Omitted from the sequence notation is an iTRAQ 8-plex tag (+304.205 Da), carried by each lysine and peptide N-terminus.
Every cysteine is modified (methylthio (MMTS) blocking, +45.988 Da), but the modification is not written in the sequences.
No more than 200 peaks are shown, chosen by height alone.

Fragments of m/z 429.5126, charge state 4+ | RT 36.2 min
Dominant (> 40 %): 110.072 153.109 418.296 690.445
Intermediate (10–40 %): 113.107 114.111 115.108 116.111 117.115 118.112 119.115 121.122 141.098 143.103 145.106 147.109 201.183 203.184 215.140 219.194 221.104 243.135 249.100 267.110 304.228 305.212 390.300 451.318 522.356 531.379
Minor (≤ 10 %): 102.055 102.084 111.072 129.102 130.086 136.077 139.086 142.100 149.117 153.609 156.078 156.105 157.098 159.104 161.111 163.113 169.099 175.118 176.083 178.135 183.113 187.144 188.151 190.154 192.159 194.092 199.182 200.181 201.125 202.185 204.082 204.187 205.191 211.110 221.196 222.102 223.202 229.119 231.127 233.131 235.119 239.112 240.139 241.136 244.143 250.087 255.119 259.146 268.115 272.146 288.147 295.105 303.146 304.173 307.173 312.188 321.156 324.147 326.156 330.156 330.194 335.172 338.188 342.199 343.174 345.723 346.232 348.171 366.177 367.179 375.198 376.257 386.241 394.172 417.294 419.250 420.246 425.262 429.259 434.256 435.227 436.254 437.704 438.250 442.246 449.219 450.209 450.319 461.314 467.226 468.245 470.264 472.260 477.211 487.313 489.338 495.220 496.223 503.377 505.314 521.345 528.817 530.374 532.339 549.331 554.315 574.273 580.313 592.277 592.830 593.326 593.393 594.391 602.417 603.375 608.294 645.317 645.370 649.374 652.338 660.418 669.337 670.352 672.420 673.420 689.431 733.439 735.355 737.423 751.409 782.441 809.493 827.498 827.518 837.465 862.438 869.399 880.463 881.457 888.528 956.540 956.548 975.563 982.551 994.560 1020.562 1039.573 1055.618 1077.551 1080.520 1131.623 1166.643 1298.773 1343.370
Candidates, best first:
- LLEVEHPAAK 99%
PTMs: only the fixed ones | Calculated monoisotopic mass: 1714.0239 Da | Precursor error: -1.5 ppm | Share of listed intensity explained: 50% | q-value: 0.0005 | From protein: T-complex protein 1 subunit alpha (TCP1, P17987)
Matched peaks: imm E 102.055, imm H 110.072, reporter ion 113.107, reporter ion 114.111, reporter ion 115.108, reporter ion 116.111, reporter ion 117.115, reporter ion 118.112, reporter ion 119.115, reporter ion 121.122, tag ion 305.212, int LEV 342.199, y4++ 345.723, int VEH 366.177, int VEH isotope 367.179, a1 390.300, b1 418.296, precursor-NH3++++ 425.262, y1 451.318, y6-NH3++ 470.264, int EVEH 495.220, int EVEH isotope 496.223, a2 503.377, y2 522.356, b2 531.379, y8++ 592.830, y8++ isotope 593.326, y3 593.393, y3 isotope 594.391, y9++ 649.374, b3 660.418, y4 690.445, y5 827.498, b5 888.528, y6 956.548, y7 1055.618, y8-H2O 1166.643

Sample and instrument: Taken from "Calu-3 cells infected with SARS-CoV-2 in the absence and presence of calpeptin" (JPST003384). The origin of the sample is Homo sapiens. Sample conditions: strain: Calu-3; material: cells. Peptides were produced with trypsin as the protease. Acquisition instrument: TripleTOF 5600.